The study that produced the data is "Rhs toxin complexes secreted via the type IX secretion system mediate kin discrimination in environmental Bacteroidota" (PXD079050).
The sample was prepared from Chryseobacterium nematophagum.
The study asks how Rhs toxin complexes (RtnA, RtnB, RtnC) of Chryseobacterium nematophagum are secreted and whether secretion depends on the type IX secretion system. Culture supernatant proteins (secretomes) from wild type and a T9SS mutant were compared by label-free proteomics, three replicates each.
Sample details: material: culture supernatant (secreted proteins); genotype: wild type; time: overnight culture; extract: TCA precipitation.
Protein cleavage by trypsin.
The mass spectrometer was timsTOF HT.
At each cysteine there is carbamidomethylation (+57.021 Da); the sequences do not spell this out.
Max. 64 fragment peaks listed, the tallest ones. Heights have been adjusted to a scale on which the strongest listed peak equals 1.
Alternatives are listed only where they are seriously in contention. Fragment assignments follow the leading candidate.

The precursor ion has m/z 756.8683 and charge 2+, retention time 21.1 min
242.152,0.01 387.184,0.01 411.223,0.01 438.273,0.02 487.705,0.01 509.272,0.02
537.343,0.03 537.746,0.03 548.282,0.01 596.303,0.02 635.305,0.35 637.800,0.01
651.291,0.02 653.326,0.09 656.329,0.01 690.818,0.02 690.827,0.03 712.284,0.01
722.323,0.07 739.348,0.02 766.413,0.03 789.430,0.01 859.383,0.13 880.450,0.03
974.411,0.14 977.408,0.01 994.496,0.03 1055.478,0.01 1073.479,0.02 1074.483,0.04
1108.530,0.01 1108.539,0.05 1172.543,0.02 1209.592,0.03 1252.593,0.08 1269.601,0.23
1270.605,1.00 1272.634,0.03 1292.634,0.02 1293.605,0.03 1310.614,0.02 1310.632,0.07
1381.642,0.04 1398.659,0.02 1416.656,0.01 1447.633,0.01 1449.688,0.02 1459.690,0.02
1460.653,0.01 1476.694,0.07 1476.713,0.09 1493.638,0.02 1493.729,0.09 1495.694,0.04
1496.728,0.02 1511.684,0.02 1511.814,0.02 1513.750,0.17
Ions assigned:
653.33: y6
1310.63: y12
1108.54: y10
880.45: y8
1209.59: y11
766.41: y7
1293.61: y12-NH3
994.50: y9
596.30: y5
1292.63: y12-H2O
509.27: y4
387.18: b4-H2O
Top hit: TTTTNNNLGSYQAK
Confidence: 99%
Modifications: none
Formula: C62H101N19O25
Calculated monoisotopic mass: 1511.7216 Da
Explained intensity: 12%
Cleavages seen: 9 of 13
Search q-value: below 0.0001
Protein match: SusC/RagA family TonB-linked outer membrane protein (D1632_16910, A0A3M7L7P7)